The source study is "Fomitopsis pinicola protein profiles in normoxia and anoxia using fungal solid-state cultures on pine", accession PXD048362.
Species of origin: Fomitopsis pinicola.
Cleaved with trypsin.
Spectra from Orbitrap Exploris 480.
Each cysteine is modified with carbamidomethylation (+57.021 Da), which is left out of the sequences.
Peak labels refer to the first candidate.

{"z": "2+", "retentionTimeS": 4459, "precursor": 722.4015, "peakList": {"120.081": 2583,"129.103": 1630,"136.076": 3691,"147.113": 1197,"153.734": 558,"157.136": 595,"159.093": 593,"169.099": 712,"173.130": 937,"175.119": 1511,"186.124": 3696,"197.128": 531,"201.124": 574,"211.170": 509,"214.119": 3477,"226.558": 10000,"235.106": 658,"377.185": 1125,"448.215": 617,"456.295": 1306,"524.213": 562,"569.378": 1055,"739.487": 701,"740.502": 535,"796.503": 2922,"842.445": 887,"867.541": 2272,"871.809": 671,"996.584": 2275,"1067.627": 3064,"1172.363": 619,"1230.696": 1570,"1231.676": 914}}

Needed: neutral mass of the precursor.
Mass (neutral) 1442.788 Da, computed as (m/z − 1.00728) × 2.

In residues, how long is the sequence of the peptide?
The peptide has 14 residues.

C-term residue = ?
It is arginine (R).

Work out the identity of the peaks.
immonium Y (136.08), internal-PA (169.10), y1 (175.12), a2 (186.12), b2 (214.12), internal-YA (235.11), b3 (377.19), b4 (448.22), y4 (456.30), y5 (569.38), y7 (739.49), y8 (796.50), y9 (867.54), y10 (996.58), y11 (1067.63), y12 (1230.70)

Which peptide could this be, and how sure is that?
NVYAEAGGILPALR (confidence 99%)

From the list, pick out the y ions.
y1, y4, y5, y7, y8, y9, y10, y11 and y12.

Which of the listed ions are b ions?
b2, b3 and b4.